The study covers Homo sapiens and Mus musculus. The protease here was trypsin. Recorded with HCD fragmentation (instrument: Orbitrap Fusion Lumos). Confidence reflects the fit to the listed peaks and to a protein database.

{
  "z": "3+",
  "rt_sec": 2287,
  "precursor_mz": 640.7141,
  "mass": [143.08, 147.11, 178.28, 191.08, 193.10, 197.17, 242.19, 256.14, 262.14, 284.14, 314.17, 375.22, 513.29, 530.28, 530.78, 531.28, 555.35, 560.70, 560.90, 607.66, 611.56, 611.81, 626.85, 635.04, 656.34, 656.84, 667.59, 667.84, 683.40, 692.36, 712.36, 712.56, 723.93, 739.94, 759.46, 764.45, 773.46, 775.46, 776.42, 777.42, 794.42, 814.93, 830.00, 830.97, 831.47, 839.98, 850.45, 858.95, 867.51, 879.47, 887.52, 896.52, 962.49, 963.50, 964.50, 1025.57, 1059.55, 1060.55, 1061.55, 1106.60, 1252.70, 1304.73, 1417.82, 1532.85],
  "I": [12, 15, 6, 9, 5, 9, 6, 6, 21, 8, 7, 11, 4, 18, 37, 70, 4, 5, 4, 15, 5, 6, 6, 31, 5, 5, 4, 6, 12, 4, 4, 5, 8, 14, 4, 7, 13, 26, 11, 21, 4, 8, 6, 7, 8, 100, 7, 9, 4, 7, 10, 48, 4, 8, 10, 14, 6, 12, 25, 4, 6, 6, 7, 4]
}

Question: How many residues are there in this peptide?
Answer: Peptide length = 17 residues.

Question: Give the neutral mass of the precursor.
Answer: Computed: 1919.120 Da. Method: (m/z − 1.00728) × 3.

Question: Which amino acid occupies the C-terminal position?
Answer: It is lysine (K).

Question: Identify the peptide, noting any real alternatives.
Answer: KIEALLNLPRNPSVIDK
ID confidence: 99%

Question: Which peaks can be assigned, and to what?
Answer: 147.11 [y1], 242.19 [b2], 262.14 [y2], 314.17 [int. IEA], 375.22 [y3], 513.29 [y9++], 555.35 [b5], 626.85 [y11++], 635.04 [precursor-NH3+++], 683.40 [y12++], 723.93 [b13++], 739.94 [y13++], 773.46 [b14++], 775.46 [y14++], 830.00 [b15++], 830.97 [y15-H2O++], 831.47 [y15-NH3++], 839.98 [y15++], 887.52 [b16++], 896.52 [y16++], 1025.57 [y9], 1252.70 [y11]

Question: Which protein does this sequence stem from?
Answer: Complex I assembly factor TIMMDC1, mitochondrial (TIMMDC1, Q9NPL8, Homo sapiens), residues 265 to 281.

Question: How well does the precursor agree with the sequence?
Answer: The theoretical value, m/z 640.7141, yields a relative error of 0.0 ppm.

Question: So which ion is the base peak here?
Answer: That peak, m/z 839.98, is y15++: the last 15 residues (EALLNLPRNPSVIDK), charge 2+.